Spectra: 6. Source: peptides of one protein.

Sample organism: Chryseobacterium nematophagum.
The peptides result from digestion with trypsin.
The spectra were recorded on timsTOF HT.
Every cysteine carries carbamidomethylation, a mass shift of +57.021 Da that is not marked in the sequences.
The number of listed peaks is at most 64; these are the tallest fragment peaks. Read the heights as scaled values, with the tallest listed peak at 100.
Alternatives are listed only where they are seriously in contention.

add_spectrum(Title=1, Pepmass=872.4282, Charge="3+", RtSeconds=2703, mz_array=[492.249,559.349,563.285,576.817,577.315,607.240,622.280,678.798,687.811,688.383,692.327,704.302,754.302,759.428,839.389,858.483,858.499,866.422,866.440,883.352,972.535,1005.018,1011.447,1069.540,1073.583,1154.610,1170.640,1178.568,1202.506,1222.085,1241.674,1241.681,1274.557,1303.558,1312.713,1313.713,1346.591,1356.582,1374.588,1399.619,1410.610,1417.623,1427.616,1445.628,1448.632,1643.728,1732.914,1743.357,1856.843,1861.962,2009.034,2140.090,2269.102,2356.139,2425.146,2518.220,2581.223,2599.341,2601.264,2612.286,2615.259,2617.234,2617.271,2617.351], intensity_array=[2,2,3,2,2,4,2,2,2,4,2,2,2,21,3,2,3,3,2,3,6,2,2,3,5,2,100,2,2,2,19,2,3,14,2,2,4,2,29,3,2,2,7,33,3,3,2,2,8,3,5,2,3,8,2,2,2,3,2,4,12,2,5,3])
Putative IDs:
#1 ATSSMEFEKYEAAPTNVAEEVIAK (high)
Identified fragments: 559.35: y5 | 688.38: y6 +E | 759.43: y7 +A | 858.50: y8 +V | 972.54: y9 +N | 1073.58: y10 +T | 1170.64: y11 +P | 1241.67: y12 +A | 1312.71: y13 +A | 1732.91: y16 +KYE | 1861.96: y17 +E | 2009.03: y18 +F | 1005.02: y18++ | 1069.54: y19++ +E | 2269.10: y20 +M | 2356.14: y21 +S | 1178.57: y21++ | 1222.09: y22++ +S | 607.24: b6 | 754.30: b7 +F | 883.35: b8 +E | 1011.45: b9 +K | 1303.56: b11 +YE | 1374.59: b12 +A | 1445.63: b13 +A | 1643.73: b15 +PT | 1856.84: b17 +NV | 576.82: y11-H2O++ | 577.32: y11-NH3++ | 2425.15: y22-H2O | 1356.58: b12-H2O | 678.80: b12-H2O++ | 1427.62: b13-H2O | 1346.59: a12 | 1417.62: a13 | 866.42: precursor-H2O+++ | 2615.26: precursor | 492.25: int. KYEA | 1313.71: y13 13C

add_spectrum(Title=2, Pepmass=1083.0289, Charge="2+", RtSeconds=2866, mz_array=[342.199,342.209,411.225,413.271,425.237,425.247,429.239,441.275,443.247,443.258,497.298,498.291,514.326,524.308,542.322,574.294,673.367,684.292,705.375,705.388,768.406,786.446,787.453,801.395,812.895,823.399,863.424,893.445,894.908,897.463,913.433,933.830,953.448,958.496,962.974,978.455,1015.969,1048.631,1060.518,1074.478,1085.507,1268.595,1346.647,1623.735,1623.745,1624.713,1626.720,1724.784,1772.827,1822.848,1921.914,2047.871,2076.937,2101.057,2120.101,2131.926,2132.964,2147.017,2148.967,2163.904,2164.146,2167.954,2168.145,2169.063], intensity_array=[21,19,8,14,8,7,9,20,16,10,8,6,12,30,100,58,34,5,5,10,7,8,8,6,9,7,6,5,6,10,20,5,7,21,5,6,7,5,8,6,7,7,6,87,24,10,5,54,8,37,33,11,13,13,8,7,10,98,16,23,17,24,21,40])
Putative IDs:
#1 LEVVTPEEYM[+15.9949]GDIVGDLNR (high)
Identified fragments: 574.29: y5 | 673.37: y6 +V | 786.45: y7 +I | 958.50: y9 +GD | 1268.60: y11 +YM[+15.9949] | 1623.74: y14 +PEE | 1724.78: y15 +T | 342.20: b3 +LEV | 441.28: b4 +V | 542.32: b5 +T | 768.41: b7 +PE | 897.46: b8 +E | 1060.52: b9 +Y | 953.45: y17-NH3++ | 524.31: b5-H2O | 514.33: a5 | 787.45: y7 13C

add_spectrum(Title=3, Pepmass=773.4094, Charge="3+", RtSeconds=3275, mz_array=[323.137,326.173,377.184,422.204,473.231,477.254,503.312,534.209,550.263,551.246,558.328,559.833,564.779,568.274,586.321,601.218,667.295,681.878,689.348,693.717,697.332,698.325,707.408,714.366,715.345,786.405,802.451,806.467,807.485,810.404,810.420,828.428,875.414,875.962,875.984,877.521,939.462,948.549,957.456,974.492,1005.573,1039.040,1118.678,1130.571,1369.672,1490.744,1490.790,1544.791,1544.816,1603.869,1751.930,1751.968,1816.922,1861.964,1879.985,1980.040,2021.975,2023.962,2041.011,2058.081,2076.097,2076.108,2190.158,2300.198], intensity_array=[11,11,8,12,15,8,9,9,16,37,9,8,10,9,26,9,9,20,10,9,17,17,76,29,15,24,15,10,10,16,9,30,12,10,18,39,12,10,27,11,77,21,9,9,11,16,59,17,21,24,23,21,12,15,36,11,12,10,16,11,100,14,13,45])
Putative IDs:
#1 QNPVEFIEAGDIGAAVGFKDIK (high)
Identified fragments: 503.31: y4 | 707.41: y6 +GF | 806.47: y7 +V | 877.52: y8 +A | 948.55: y9 +A | 1005.57: y10 +G | 1118.68: y11 +I | 559.83: y11++ | 1490.79: y15 | 1603.87: y16 +I | 802.45: y16++ | 875.96: y17++ +F | 1879.99: y18 +E | 2076.10: y20 +PV | 2190.16: y21 +N | 568.27: b5 | 715.35: b6 +F | 828.43: b7 +I | 957.46: b8 +E | 1861.96: y18-H2O | 2058.08: y20-H2O | 323.14: b3-NH3 | 422.20: b4-NH3 | 550.26: b5-H2O | 551.25: b5-NH3 | 697.33: b6-H2O | 698.33: b6-NH3 | 810.42: b7-H2O | 939.46: b8-H2O | 2041.01: b20-H2O | 326.17: int. PVE | 586.32: int. PVEFI

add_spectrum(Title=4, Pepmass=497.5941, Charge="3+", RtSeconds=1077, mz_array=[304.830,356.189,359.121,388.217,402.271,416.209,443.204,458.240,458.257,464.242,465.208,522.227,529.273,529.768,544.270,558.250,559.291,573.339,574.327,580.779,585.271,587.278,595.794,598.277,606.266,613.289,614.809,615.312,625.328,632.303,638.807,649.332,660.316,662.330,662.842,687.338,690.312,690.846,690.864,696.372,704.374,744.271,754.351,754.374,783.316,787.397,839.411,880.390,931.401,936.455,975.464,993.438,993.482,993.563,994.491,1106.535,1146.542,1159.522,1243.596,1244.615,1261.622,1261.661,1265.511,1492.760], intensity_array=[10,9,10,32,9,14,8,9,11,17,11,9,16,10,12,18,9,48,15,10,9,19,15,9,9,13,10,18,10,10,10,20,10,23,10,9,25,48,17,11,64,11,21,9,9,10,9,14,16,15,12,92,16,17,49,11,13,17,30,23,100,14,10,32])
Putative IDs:
#1 TKADQDKMGNALAK (high)
Identified fragments: 402.27: y4 | 573.34: y6 +GN | 704.37: y7 +M | 595.79: y11++ | 1261.62: y12 +A | 416.21: b4 | 544.27: b5 +Q | 787.40: b7 +DK | 975.46: b9 +MG | 580.78: b11++ +NA | 687.34: y7-NH3 | 529.27: y10-H2O++ | 529.77: y10-NH3++ | 587.28: y11-NH3++ | 1243.60: y12-H2O | 1244.62: y12-NH3 | 388.22: a4 | 359.12: int. DQD

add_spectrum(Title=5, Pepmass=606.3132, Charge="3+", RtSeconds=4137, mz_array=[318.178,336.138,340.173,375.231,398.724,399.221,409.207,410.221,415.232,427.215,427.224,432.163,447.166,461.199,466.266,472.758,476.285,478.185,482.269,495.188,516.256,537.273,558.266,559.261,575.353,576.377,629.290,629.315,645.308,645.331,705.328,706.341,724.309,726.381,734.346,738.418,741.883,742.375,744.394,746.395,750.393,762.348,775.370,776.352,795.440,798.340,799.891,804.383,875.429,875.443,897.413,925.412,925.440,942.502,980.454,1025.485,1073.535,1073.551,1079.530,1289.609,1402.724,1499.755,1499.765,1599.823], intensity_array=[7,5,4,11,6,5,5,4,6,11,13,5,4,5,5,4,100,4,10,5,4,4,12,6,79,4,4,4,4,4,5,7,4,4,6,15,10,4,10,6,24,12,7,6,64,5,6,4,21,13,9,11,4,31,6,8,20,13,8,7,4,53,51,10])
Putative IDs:
#1 AFVPLSEMFGYVTSLR (high)
Identified fragments: 375.23: y3 +SLR | 476.29: y4 +T | 575.35: y5 +V | 738.42: y6 +Y | 795.44: y7 +G | 942.50: y8 +F | 1073.55: y9 +M | 537.27: y9++ | 1289.61: y11 +SE | 645.31: y11++ | 1402.72: y12 +L | 1499.76: y13 +P | 750.39: y13++ | 318.18: b3 +AFV | 415.23: b4 +P | 744.39: b7 +LSE | 875.43: b8 +M | 1079.53: b10 +FG | 741.88: y13-NH3++ | 726.38: b7-H2O | 336.14: int. MFG | 495.19: int. SEMF | 705.33: int. PLSEMF

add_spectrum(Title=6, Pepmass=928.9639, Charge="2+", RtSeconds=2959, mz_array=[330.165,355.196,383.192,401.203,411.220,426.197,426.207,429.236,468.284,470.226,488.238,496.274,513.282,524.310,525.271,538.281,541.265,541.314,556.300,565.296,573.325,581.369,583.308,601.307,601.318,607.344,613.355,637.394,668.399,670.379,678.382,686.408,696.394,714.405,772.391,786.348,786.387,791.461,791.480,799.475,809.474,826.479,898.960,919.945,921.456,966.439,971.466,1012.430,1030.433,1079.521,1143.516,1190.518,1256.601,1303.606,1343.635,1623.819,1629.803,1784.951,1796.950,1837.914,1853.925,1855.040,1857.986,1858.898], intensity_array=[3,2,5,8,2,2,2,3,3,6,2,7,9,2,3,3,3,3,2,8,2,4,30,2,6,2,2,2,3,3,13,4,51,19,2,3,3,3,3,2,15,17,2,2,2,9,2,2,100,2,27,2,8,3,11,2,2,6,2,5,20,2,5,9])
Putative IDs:
#1 ATIDLSIIPM[+15.9949]TCGSSFK (high)
Identified fragments: 525.27: y5 | 786.35: y7 +TC | 1030.43: y9 +PM[+15.9949] | 1143.52: y10 +I | 1256.60: y11 +I | 1343.64: y12 +S | 786.39: y14++ +DL | 401.20: b4 | 601.32: b6 +LS | 714.41: b7 +I | 966.44: y9-CH4SO | 1012.43: y9-H2O | 1079.52: y10-CH4SO | 383.19: b4-H2O | 496.27: b5-H2O | 583.31: b6-H2O | 696.39: b7-H2O | 809.47: b8-H2O | 573.33: a6 | 686.41: a7 | 919.95: precursor-H2O++ | 330.17: int. TID | 429.24: int. IDLS

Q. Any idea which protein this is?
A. Elongation factor G (fusA, A0A3M7LG00).

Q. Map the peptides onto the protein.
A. ATIDLSIIPMTCGSSFK (260-276), QNPVEFIEAGDIGAAVGFKDIK (375-396), TKADQDKMGNALAK (428-441), LEVVTPEEYMGDIVGDLNR (620-638), AFVPLSEMFGYVTSLR (657-672), ATSSMEFEKYEAAPTNVAEEVIAK (679-702).

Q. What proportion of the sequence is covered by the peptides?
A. 112 of 705 residues, which is 16%.